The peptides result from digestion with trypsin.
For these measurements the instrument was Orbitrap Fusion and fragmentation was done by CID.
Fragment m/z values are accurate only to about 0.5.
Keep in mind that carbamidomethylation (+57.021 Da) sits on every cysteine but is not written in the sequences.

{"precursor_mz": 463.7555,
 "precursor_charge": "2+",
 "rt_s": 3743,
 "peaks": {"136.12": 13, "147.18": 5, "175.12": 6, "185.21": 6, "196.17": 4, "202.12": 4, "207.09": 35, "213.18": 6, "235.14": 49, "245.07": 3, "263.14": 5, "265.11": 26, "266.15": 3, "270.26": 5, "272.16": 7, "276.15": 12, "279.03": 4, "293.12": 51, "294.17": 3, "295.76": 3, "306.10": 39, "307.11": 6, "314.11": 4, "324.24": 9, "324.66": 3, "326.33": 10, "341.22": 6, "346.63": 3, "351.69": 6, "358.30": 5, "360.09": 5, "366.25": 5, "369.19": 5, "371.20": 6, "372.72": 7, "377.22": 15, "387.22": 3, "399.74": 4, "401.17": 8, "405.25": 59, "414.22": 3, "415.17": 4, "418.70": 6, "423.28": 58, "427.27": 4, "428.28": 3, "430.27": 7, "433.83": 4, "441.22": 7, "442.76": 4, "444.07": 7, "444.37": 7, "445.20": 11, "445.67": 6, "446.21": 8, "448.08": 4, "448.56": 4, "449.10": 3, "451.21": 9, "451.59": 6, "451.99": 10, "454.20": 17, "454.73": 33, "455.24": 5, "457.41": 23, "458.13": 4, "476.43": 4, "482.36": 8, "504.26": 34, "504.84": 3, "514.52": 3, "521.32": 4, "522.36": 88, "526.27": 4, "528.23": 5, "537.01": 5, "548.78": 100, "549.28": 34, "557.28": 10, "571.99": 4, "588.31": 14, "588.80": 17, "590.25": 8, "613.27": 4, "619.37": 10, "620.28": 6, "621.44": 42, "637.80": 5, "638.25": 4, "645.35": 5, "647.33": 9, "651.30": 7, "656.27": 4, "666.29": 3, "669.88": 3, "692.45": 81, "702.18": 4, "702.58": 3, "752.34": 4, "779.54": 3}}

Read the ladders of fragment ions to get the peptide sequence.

Precursor neutral mass is 925.496 Da (m/z 463.7555, charge state 2+).

y series from the C-terminal end, starting value H2O + H+ (19.018):
y1 175.12: +156.10 = R
y2 276.15: +101.03 = T
y3 423.28: +147.13 = F
y4 522.36: +99.08 = V
y5 621.44: +99.08 = V
y6 692.45: +71.01 = A
Between the last y ion and the whole peptide (MH+): 234.05 = a mass that would fit A + Y, or F + S, or H + P, or M(+15.99) + S

b fragments, read from the N-terminus, starting with one proton (1.007):
b2 235.14: +234.13 = a mass that would fit A + Y, or F + S, or H + P, or M(+15.99) + S
b3 306.10: +70.96 = A
b4 405.25: +99.15 = V
b5 504.26: +99.01 = V
b6 651.30: +147.04 = F
b7 752.34: +101.04 = T
Last b -> MH+ - H2O (whole peptide): 156.15 = R

Together the steps give {234.13}AVVFTR, with each open stretch written as its mass.

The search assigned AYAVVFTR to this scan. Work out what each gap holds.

AY accounts for the 234.13 gap (calc. 234.100).
Its calculated mass is 925.502 Da, and the precursor gives 925.496.

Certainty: secure
Peak assignments:
m/z 136.12: immonium Y
m/z 175.12: y1
m/z 207.09: a2
m/z 235.14: b2
m/z 276.15: y2
m/z 306.10: b3
m/z 377.22: a4
m/z 387.22: b4-H2O
m/z 405.25: b4
m/z 423.28: y3
m/z 454.73: prec-H2O^2+
m/z 504.26: b5
m/z 522.36: y4
m/z 621.44: y5
m/z 651.30: b6
m/z 692.45: y6
m/z 752.34: b7